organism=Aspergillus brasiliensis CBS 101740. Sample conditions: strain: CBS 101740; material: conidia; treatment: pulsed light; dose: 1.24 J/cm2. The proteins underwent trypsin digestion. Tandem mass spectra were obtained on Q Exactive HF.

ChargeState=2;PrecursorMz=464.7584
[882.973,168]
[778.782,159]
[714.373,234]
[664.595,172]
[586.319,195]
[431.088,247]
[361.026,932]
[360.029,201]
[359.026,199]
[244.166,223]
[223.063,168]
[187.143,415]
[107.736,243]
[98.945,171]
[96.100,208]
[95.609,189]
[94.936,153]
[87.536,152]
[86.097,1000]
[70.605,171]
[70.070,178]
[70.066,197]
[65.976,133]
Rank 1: ITQSGPTPK
Confidence: highly likely, 90%
Chemical formula: C40H69N11O14
Calculated mass: 927.5025 Da
Precursor mass error: -0.3 ppm
Share of listed intensity explained: 37%
Bonds covered: 3 of 8
From protein: Eukaryotic translation initiation factor 3 subunit C (NIP1, A0A1L9UYV2)
Stretches of unproven order: I1-T2, S4-T7, P8-K9
Labelled peaks: immonium P (70.066), immonium L/I (86.097), a2 (187.143), y2 (244.166), y6 (586.319), y7 (714.373)